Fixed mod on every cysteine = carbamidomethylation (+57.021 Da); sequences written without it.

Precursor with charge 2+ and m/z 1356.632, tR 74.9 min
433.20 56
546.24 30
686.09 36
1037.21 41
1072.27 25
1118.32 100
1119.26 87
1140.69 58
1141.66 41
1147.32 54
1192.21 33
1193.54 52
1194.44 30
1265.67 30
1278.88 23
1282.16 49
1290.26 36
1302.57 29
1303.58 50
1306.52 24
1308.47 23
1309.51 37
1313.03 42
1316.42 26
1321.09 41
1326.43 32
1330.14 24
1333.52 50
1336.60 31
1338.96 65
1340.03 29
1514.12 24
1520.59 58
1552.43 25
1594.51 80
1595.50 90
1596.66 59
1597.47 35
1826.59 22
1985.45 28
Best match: CVAHLIGEGVGVCELPAGDTMLPGEM
Reliability: 60%
Peak labels:
ion	m/z
y11+	1118.32
b15+ isotope	1595.50
y11+ isotope	1119.26
b15+	1594.51
y14+	1520.59
b22++	1140.69
y4+	433.20
b25++	1282.16
y5+	546.24

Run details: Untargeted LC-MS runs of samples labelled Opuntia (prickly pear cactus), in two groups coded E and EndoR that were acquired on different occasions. Digestion was done with trypsin. Tandem mass spectra were obtained by CID. Fragment tolerance: 0.5 m/z.